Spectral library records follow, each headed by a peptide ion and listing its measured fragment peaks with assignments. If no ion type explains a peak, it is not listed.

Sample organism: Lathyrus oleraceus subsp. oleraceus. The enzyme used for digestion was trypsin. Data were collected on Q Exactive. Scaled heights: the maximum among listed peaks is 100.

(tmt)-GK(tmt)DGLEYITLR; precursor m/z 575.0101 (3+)
112.0871 [5.6] R-NH3 immonium; 136.0757 [22.4] Y immonium; 175.1190 [47.7] y1; 230.1701 [73.5] whole tag; 271.1762 [6.4] y2-NH3
300.1550 [4.7] internal GLE; 389.2508 [5.4] y3; 408.7510 [9.2] b4++; 665.3975 [17.4] y5; 759.4755 [56.9] b3
794.4415 [9.6] y6; 901.5886 [18.2] a5; 929.5822 [21.3] b5; 964.5428 [45.1] y8; 1030.6298 [31.6] a6
1058.6246 [100.0] b6; 1079.5813 [4.3] y9; 1193.6936 [41.8] a7; 1221.6885 [74.3] b7; 1417.8119 [9.6] b9-H2O
1723.0066 [30.9] prec
Chance of being right: 99%

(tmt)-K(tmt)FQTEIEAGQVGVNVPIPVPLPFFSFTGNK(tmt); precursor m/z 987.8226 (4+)
120.0811 [15.1] F immonium; 169.1337 [17.6] internal VP-CO; 183.1492 [23.3] internal PI-CO; 197.1279 [16.6] internal VP; 211.1440 [20.3] internal PI
214.1187 [6.6] internal VN; 217.1334 [15.4] internal PF-CO; 230.1702 [40.4] whole tag; 245.1284 [13.5] internal PF; 294.1808 [5.2] internal PVP
308.1971 [6.0] internal PIP; 376.2757 [14.5] y1; 547.3358 [8.8] y3; 587.4280 [5.7] b1; 637.3413 [6.2] y9++
648.3897 [17.8] y4; 734.4914 [4.8] b2; 795.4572 [5.1] y5; 882.4838 [12.8] y6; 963.6020 [4.9] b4
980.5457 [5.3] b14++; 1029.5605 [11.2] y7; 1092.6443 [41.1] b5; 1205.7321 [31.4] b6; 1273.6808 [20.3] y9
1334.7689 [77.3] b7; 1405.8102 [35.5] b8; 1462.8302 [33.3] b9; 1483.8151 [8.3] y11; 1562.8981 [25.4] a10
1572.8717 [9.2] b10-H2O; 1590.8871 [100.0] b10; 1689.9525 [8.4] b11; 1746.9795 [29.4] b12
Chance of being right: 90%